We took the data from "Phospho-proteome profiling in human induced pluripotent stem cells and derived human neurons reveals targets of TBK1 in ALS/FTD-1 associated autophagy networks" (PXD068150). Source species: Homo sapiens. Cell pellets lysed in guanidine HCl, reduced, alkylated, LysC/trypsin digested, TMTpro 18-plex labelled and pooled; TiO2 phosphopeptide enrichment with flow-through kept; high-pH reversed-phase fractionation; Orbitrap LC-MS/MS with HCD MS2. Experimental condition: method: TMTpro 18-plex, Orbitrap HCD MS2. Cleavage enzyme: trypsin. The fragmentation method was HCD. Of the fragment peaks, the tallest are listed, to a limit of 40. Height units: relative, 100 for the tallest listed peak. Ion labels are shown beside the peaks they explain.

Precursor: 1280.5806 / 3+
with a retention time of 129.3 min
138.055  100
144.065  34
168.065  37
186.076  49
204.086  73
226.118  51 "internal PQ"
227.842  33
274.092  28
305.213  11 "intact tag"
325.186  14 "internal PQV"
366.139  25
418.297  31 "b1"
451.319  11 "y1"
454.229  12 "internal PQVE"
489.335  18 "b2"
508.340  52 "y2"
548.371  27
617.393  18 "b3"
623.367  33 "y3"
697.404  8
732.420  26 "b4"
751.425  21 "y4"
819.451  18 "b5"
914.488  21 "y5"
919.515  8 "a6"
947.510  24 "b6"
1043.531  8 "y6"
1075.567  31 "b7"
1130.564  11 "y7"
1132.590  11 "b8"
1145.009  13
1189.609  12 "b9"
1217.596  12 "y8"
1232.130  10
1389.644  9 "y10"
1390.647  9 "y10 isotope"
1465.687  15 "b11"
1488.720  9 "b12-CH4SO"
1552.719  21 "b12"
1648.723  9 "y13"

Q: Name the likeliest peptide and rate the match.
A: (tmtpro)-LAQDSQQGGM(ox)ESPQVEADSGDGDSSEYQDGK(tmtpro) 0.99

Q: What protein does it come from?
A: DNA (cytosine-5)-methyltransferase 3B (DNMT3B, Q9UBC3), residues 191 to 221.

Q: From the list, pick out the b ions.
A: b1, b2, b3, b4, b5, b6, b7, b8, b9, b11 and b12.

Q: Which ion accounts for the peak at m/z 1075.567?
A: Identity of m/z 1075.567: b7 - the first 7 residues (LAQDSQQ), charge 1+.